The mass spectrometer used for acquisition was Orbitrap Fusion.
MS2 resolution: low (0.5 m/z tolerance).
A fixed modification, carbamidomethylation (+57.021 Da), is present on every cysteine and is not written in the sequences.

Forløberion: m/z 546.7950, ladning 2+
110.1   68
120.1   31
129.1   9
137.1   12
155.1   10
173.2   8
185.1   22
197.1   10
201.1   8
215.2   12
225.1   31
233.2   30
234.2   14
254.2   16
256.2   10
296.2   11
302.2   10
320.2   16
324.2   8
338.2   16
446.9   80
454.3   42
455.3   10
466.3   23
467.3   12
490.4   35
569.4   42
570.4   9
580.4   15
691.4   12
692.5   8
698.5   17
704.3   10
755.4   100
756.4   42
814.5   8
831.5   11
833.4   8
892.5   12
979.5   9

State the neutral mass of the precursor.
The expression (m/z − 1.00728) × 2 evaluates to 1091.575 Da.

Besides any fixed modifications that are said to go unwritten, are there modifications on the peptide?
Yes, it is modified: a heavy SILAC label on R9.

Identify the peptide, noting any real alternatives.
ISHWDGVIR(+10.01)
How sure: confident

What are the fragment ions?
y1 at 185.1, y4 at 454.3, y5 at 569.4, y6 at 755.4, y7 at 892.5, y7(2+) at 446.9, y8 at 979.5, y8(2+) at 490.4, b2 at 201.1, b3 at 338.2, b3-18 at 320.2, a2 at 173.2, imm. H at 110.1, y4 isotope at 455.3, y5 isotope at 570.4, y6 isotope at 756.4

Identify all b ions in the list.
b2 and b3.

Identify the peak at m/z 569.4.
The annotation at m/z 569.4 is y5, which stands for the last 5 residues (DGVIR), charge 1+.

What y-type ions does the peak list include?
y1, y4, y5, y6, y7 and y8.